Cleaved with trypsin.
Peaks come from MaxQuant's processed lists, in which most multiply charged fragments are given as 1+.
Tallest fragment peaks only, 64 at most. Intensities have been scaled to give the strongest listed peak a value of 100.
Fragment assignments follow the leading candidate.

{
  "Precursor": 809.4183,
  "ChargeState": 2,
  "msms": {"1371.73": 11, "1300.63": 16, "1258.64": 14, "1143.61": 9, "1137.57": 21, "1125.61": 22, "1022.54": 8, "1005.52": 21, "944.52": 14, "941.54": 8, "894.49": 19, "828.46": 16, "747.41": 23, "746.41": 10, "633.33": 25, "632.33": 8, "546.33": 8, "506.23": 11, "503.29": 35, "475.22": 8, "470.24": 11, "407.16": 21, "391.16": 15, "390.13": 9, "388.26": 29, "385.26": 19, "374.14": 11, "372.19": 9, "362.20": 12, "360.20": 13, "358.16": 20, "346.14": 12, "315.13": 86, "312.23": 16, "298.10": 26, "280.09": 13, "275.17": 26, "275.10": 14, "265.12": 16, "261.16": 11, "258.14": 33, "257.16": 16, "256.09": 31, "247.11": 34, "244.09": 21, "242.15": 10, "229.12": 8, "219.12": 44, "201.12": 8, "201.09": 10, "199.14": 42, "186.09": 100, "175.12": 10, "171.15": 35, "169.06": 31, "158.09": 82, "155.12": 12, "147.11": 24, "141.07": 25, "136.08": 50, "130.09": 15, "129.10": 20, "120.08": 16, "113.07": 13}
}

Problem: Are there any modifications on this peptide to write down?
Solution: Yes, specifically oxidation on M1 and oxidation on W5.

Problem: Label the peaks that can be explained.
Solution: 158.09 is y1-NH3 | 175.12 is y1 | 219.12 is a2 | 247.11 is b2 | 360.20 is b3 | 385.26 is y3 | 475.22 is b4 | 828.46 is y7 | 941.54 is y8 | 1125.61 is y9-H2O | 1143.61 is y9 | 1258.64 is y10 | 1371.73 is y11

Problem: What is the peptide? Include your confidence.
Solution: M[Oxidation]VLDW[Oxidation]IQESVPIR, 90%

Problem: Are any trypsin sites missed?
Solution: None were missed.

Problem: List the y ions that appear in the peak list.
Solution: y1, y3, y7, y8, y9, y10 and y11.